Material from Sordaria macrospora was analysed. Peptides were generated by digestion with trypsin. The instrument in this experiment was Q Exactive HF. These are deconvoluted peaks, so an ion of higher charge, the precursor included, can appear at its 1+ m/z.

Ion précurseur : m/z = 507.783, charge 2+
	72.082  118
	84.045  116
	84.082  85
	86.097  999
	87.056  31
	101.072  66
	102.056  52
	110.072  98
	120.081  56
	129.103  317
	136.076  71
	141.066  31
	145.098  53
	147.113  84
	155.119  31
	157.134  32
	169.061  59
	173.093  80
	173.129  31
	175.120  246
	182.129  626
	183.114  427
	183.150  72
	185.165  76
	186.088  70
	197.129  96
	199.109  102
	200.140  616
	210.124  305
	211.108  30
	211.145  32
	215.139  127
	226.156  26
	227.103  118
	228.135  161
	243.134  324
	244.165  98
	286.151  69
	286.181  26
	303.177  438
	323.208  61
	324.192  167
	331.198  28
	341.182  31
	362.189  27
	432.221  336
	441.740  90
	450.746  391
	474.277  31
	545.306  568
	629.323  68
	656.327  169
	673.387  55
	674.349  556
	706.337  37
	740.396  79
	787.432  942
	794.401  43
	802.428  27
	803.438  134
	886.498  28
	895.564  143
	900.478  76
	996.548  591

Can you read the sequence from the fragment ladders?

Given a precursor m/z of 507.783 and a charge of 2+, the neutral mass equals 1013.551 Da.

Stepping through the y ions from the C-terminus, beginning from water plus a proton (19.018):
y1 175.120: +156.102 = R
y2 303.177: +128.057 = Q
y3 432.221: +129.044 = E
y4 545.306: +113.085 = L/I
y5 674.349: +129.043 = E
y6 787.432: +113.083 = L/I
y7 886.498: +99.066 = V
The gap from the last y ion to the whole peptide (MH+) is 128.06, which corresponds to Q

Matched to QVLEIEQR, 1013.551 Da calc. The ladders do not distinguish L from I.

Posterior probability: 99%
Peaks accounted for: 72.08 (imm(V)), 84.05 (imm(E-H2O)), 86.10 (imm(L/I)), 101.07 (a1), 102.06 (imm(E)), 175.12 (y1), 200.14 (a2), 210.12 (b2-H2O), 211.11 (b2-NH3), 215.14 (int(LE-CO)), 228.14 (b2), 243.13 (int(LE)), 286.15 (y2-NH3), 303.18 (y2), 323.21 (b3-H2O), 324.19 (b3-NH3), 432.22 (y3), 545.31 (y4), 674.35 (y5), 787.43 (y6), 886.50 (y7)